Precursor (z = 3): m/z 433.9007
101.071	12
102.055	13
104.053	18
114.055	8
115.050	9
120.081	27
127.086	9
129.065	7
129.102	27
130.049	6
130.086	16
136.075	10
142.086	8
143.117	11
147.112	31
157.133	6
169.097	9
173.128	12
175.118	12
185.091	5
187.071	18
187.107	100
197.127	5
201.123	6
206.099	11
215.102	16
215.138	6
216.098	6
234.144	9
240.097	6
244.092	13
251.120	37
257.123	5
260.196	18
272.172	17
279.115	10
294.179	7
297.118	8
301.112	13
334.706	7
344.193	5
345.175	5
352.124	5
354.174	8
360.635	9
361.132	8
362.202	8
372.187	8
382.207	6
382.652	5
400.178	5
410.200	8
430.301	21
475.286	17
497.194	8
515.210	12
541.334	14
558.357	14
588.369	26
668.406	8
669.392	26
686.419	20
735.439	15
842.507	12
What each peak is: 187.107 a2 | 147.112 y1 | 129.102 y1-H2O | 669.392 y6-NH3 | 430.301 y4 | 686.419 y6 | 260.196 y2 | 130.086 y1-NH3 | 215.102 b2 | 558.357 y5 | 541.334 y5-NH3 | 102.055 Imm-E | 244.092 int. GGE | 301.112 int. GGEG | 101.071 Imm-Q | 842.507 y8 | 515.210 b6 | 497.194 b6-H2O
Call: DVGGEGVQQGLLK (prob. 0.99)
Elemental formula: C55H94N16O20
Calculated mass: 1298.6830 Da
Share of listed intensity explained: 46%
Bond coverage: 8 of 12
Source protein: ATP-dependent clpX-like chaperone, mitochondrial (CLPX, O76031)
Protein positions: 374-386
Organism: Homo sapiens
Observed mass: 1298.680 Da

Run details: Taxonomy: Homo sapiens. The sample: material: colorectal tissue, microdissected cells (FFPE); clinical group: cancer. Protease used: trypsin. Fragmented by HCD.